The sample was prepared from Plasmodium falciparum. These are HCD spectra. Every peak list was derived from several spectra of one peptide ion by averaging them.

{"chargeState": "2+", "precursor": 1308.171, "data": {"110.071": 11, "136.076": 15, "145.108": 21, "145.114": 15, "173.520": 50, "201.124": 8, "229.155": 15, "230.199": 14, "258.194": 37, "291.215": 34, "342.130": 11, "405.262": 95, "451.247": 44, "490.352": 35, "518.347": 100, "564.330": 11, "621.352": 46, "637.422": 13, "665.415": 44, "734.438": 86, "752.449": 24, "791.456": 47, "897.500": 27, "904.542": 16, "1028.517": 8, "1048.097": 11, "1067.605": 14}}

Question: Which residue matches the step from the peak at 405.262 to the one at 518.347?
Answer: Taking the difference yields 113.085, in agreement with leucine or isoleucine (L/I), residue mass 113.084.

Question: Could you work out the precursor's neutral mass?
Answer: 2614.327 Da; that is (m/z − 1.00728) times 2.

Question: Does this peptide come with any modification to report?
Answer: Yes, namely an iTRAQ 4-plex tag on the N-terminus, carbamidomethylation on C18 and an iTRAQ 4-plex tag on K19.

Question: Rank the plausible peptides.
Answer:
* [+144.1021]-IFIFSYPDEYEYLGLGIC[+57.0215]K[+144.1021], 99%

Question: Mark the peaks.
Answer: 518.347: b3+; 405.262: b2+; 734.438: y5+; 791.456: y6+; 621.352: y4+; 665.415: b4+; 451.247: y2+; 258.194: b1+; 490.352: a3+; 291.215: y1+; 897.500: b6-H2O+; 752.449: b5+; 145.108: intact tag; 904.542: y7+; 136.076: immonium Y; 230.199: a1+; 1067.605: y8+; 637.422: a4+; 564.330: y3+; 342.130: int PDE

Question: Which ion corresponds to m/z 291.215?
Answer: That peak, m/z 291.215, is y1+: the last residue (K), charge 1+.

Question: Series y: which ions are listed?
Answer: y1, y2, y3, y4, y5, y6, y7 and y8.

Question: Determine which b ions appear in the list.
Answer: b1, b2, b3, b4 and b5.